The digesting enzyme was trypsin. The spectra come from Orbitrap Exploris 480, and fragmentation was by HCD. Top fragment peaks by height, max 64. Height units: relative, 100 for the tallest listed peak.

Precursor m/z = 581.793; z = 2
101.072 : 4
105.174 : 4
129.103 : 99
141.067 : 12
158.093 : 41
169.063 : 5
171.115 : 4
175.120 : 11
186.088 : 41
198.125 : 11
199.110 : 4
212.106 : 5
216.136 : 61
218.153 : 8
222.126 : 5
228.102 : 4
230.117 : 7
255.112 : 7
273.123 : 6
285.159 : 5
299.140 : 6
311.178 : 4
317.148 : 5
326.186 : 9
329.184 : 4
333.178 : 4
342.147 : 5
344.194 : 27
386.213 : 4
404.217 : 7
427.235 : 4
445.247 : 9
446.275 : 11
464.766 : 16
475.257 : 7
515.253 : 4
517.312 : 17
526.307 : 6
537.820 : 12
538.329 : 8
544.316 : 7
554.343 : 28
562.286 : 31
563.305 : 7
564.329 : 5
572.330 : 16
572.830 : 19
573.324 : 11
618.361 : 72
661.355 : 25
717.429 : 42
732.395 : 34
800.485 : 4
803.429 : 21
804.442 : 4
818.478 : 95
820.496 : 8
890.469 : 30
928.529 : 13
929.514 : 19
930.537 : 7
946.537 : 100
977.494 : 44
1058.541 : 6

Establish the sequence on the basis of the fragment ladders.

The precursor's neutral mass is 1161.571 Da, given m/z 581.793 and charge 2+.

Beginning at water plus a proton (19.018), read the y ions from the C-terminus:
y2 218.153: +199.135 = a gap that could be A + K
y3 333.178: +115.025 = D
y4 404.217: +71.039 = A
y5 475.257: +71.040 = A
y6 562.286: +87.029 = S
y7 661.355: +99.069 = V
y8 732.395: +71.040 = A
y9 803.429: +71.034 = A
y10 890.469: +87.040 = S
y11 977.494: +87.025 = S
Between the last y ion and the whole peptide (MH+): 185.08 = a gap that could be A + N, or G + Q

b ladder (N-terminus first), start = proton (1.007):
b2 186.088: +185.081 = a gap that could be A + N, or G + Q
b3 273.123: +87.035 = S

Reading, N- to C-terminus: [185.081]SSAAVSAAD[199.135] (unresolved stretches are given as masses).

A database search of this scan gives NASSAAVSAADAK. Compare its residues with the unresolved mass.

- NA: calculated 185.080, observed 185.081
- AK: calculated 199.132, observed 199.135
Total: 1161.563 Da calculated, 1161.571 Da from the precursor.

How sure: 99%
Explained peaks: y1-H2O+ 129.103; a2+ 158.093; b2-NH3+ 169.063; b2+ 186.088; int. SAA-H2O 212.106; y2+ 218.153; int. SAA 230.117; b3-H2O+ 255.112; b3+ 273.123; int. ASSA 317.148; int. SAAV 329.184; y3+ 333.178; b4-H2O+ 342.147; y4-H2O+ 386.213; y4+ 404.217; y5+ 475.257; y6+ 562.286; y7+ 661.355; y8+ 732.395; y9+ 803.429; y10+ 890.469; y11+ 977.494
Probably co-isolated: SKQTVTASLAR, 2+, precursor 581.34. Ions: y1+ 175.120; b2+ 216.136; b3+ 344.194; b4+ 445.247; y4+ 446.275; y5+ 517.312; b5+ 544.316; y6+ 618.361; y7+ 717.429; y8+ 818.478; y9+ 946.537